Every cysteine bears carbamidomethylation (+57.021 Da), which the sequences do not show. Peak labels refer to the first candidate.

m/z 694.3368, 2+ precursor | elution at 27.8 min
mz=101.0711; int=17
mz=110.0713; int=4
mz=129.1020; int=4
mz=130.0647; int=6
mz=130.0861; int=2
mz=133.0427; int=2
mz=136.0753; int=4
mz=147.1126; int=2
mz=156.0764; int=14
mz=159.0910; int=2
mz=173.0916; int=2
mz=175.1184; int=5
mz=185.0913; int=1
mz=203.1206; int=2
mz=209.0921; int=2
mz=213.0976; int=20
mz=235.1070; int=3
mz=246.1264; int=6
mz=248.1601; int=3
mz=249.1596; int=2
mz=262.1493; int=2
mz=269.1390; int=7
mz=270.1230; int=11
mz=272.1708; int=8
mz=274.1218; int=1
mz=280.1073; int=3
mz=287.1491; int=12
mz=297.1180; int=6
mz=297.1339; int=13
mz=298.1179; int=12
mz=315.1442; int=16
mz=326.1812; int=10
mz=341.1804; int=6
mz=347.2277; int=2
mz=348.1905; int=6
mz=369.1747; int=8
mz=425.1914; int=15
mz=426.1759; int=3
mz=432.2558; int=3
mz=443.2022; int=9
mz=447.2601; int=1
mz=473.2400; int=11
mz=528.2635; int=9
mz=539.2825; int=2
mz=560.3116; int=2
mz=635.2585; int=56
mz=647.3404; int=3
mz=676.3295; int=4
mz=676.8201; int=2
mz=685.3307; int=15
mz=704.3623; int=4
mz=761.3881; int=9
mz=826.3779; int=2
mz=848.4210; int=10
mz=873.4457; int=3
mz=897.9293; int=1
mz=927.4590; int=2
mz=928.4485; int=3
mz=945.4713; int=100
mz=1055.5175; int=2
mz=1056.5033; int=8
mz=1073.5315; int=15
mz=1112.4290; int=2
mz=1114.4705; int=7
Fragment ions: 175.1184 = y1 +R | 262.1493 = y2 +S | 432.2558 = y4 +GL | 560.3116 = y5 +Q | 647.3404 = y6 +S | 704.3623 = y7 +G | 761.3881 = y8 +G | 848.4210 = y9 +S | 945.4713 = y10 +P | 473.2400 = y10^2+ | 1073.5315 = y11 +Q | 315.1442 = b2 +QW | 443.2022 = b3 +Q | 927.4590 = y10-H2O | 928.4485 = y10-NH3 | 1055.5175 = y11-H2O | 1056.5033 = y11-NH3 | 528.2635 = y11-H2O^2+ | 297.1339 = b2-H2O | 298.1179 = b2-NH3 | 425.1914 = b3-H2O | 426.1759 = b3-NH3 | 101.0711 = a1 | 287.1491 = a2 | 685.3307 = p-H2O^2+ | 185.0913 = internal PS | 159.0910 = imm W
Candidate peptides:
#1 QWQPSGGSQGLSR (99%)
Molecular formula: C58H90N20O20; Error: -3.6 ppm; Intensity explained: 57%; Bond coverage: 10 of 12; Protein: Protein enabled homolog isoform X1 (LOC116299325, A0A6P8I757); Residues the ladder does not order: Q1-W2, G10-L11

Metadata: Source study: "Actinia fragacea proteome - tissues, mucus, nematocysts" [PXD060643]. The sample was prepared from Actinia fragacea. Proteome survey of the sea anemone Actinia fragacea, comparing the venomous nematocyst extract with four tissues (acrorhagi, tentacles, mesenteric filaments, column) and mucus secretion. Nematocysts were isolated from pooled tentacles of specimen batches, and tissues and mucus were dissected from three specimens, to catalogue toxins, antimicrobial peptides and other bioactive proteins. Conditions of this sample: material: nematocysts; extract: SDT buffer protein extract, trypsin digest. Enzyme: trypsin. The data come from Q Exactive HF.